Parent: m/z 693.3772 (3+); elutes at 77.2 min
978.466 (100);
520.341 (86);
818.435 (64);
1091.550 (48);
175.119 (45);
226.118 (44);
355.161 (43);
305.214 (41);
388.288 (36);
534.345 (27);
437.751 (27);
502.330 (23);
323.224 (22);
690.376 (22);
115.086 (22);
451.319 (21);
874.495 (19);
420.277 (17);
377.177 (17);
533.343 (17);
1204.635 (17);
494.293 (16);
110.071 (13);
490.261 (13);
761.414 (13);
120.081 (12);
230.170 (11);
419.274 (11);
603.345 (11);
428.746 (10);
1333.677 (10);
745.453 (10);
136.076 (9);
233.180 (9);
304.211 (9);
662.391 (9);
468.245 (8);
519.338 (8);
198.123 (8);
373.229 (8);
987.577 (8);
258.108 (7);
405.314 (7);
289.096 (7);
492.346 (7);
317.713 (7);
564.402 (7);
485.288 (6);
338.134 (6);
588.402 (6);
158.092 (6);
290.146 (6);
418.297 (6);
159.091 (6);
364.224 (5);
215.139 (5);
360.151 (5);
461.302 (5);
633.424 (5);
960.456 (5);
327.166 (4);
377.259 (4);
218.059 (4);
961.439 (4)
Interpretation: [+304.2071]-KSPQELLC[+57.0215]GASLISDR
Posterior probability: 0.60
Also possible: K[+304.2071]SPQELLC[+57.0215]GASLISDR (0.40)
These differ only in where the modification sits.
Measured neutral mass: 2077.110 Da
Peaks accounted for for the first candidate: 158.092 y1-NH3 | 175.119 y1 | 198.123 int. PQ-CO | 218.059 int. C[+57.0215]G | 226.118 int. PQ | 258.108 int. QE | 289.096 int. C[+57.0215]GA | 290.146 y2 | 305.214 cleaved tag | 355.161 int. PQE | 360.151 y3-NH3 | 364.224 b4-H2O(2+) | 373.229 b4(2+) | 377.177 y3 | 405.314 a1 | 428.746 b5-H2O(2+) | 437.751 b5(2+) | 468.245 int. PQEL | 485.288 b6-H2O(2+) | 490.261 y4 | 492.346 a2 | 494.293 b6(2+) | 502.330 b2-H2O | 520.341 b2 | 603.345 y5 | 690.376 y6 | 745.453 b4 | 761.414 y7 | 818.435 y8 | 874.495 b5 | 960.456 y9-H2O | 961.439 y9-NH3 | 978.466 y9 | 987.577 b6 | 1091.550 y10 | 1204.635 y11 | 1333.677 y12

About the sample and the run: Sample source (organism): Homo sapiens. Digest: trypsin. Instrument and fragmentation method: Orbitrap Exploris 480, HCD.